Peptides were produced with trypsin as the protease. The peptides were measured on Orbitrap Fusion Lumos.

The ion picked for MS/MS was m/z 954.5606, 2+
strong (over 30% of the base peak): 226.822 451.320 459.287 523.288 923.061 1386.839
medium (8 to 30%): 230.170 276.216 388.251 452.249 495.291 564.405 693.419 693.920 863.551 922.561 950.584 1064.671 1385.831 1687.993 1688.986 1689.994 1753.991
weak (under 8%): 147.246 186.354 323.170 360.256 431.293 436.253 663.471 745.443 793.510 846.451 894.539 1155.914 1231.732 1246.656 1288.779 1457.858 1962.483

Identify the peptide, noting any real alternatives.
(+304.21)-M(+15.99)APPQISAEVLK(+304.21) (very strong, 99%)

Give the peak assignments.
| m/z | ion |
|---|---|
| 323.170 | int. PPQ |
| 436.253 | int. PPQI |
| 451.320 | y1 |
| 452.249 | b1 |
| 459.287 | b2-64 |
| 495.291 | a2 |
| 523.288 | b2 |
| 564.405 | y2 |
| 663.471 | y3 |
| 693.419 | y10^2 |
| 693.920 | y10^2 iso1 |
| 863.551 | y5 |
| 894.539 | b6-64 |
| 922.561 | prec-64^2 |
| 950.584 | y6 |
| 1288.779 | y9 |
| 1385.831 | y10 |

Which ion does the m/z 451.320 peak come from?
Peak at m/z 451.320, assigned y1: the last residue (K), charge 1+.

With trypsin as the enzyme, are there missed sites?
No.

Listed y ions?
y1, y2, y3, y5, y6, y9 and y10.